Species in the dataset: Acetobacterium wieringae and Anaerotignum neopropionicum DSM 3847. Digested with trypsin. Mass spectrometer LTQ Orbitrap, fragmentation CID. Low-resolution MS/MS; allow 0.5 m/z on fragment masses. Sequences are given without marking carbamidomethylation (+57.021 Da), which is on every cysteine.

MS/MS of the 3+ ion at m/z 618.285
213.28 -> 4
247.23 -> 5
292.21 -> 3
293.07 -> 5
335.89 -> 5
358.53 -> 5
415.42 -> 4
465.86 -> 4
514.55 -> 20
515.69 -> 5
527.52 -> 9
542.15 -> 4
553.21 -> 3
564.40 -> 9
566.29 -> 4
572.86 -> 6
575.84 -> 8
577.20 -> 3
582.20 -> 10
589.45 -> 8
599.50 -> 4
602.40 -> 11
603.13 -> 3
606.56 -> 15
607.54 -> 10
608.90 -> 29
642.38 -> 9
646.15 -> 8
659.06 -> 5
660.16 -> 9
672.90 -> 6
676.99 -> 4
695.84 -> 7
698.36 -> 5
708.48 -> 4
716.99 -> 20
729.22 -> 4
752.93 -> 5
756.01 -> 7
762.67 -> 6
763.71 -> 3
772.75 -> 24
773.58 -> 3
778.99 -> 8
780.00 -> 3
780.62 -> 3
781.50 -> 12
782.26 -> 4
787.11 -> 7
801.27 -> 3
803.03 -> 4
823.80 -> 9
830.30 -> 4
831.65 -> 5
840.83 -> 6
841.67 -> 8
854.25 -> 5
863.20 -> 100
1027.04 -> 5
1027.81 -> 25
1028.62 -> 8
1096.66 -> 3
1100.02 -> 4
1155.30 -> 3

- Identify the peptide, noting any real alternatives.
  KYENYKPENCTNHR [firm, 99%]

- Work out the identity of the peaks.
  b_2 = 292.21; y_7²⁺ = 465.86; y_8²⁺ = 514.55; y_13³⁺ = 575.84; y_10²⁺ = 660.16; b_5 = 698.36; y_11²⁺ = 716.99; y_12-H2O²⁺ or y_12-NH3²⁺ = 772.75; y_12²⁺ = 781.50; y_6 = 801.27; y_13²⁺ = 863.20

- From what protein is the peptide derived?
  Anaerobic sulfatase-maturating enzyme (CLNEO_20530, A0A136WDT2, Anaerotignum neopropionicum), residues 458 to 471.

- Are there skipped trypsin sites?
  Missed cleavages: 1; C-terminal to K1.